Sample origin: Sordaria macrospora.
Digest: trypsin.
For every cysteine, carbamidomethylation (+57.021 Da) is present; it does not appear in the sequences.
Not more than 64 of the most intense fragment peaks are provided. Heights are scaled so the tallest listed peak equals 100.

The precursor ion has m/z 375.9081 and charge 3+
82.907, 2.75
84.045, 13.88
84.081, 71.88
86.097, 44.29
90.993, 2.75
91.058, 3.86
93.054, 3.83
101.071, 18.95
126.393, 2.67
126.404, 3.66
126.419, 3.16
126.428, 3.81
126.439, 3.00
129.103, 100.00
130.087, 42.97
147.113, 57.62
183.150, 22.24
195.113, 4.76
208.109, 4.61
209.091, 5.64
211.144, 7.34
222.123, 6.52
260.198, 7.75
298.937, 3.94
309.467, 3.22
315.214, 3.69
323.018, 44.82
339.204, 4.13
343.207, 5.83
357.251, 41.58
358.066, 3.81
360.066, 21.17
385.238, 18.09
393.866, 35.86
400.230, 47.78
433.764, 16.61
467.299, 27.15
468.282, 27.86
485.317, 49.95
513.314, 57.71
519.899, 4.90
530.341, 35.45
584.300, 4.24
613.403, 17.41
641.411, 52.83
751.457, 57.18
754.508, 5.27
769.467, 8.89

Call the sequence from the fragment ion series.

Precursor m/z 375.9081, charge 3+, neutral mass 1124.702 Da.

We read the y series from the C-terminus, starting from water plus a proton (19.018):
y1 147.113: +128.095 = K
y2 260.198: +113.085 = L/I
y3 357.251: +97.053 = P
y5 613.403: +256.152 = a mass that would fit K + Q
From the last y ion up to MH+: 512.31 = an open gap

For the b series, read from the N-terminus and start from a proton (1.007):
b ion 343.207: +342.200 = a mass that would fit R + W
b ion 400.230: +57.023 = G
b ion 513.314: +113.084 = L/I
b ion 641.411: +128.097 = K
b ion 769.467: +128.056 = Q
From the end of the b ladder to the whole peptide (MH+, less water): 338.23 = an open gap

So far the sequence reads {342.200}GLKQPLK, with masses in place of the unread parts. L = Leu or Ile.

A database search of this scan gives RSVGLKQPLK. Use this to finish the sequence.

342.200 Da is RSV, whose residues add up to 342.202.
Calculated mass 1124.703 Da; observed 1124.702 Da.

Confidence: confident, 99%
Peak identities: 129.103 y1-H2O+ | 84.081 imm(K-NH3) | 513.314 b5+ | 147.113 y1+ | 751.457 b7-H2O+ | 641.411 b6+ | 485.317 a5+ | 400.230 b4+ | 86.097 imm(L/I) | 130.087 y1-NH3+ | 357.251 y3+ | 468.282 y4-NH3+ | 467.299 y4-H2O+ | 183.150 int PL-CO | 101.071 imm(Q) | 385.238 b7++ | 613.403 y5+ | 433.764 b8++ | 84.045 imm(Q-NH3) | 769.467 b7+ | 260.198 y2+ | 211.144 int PL | 343.207 b3+ | 339.204 int QPL | 315.214 a3+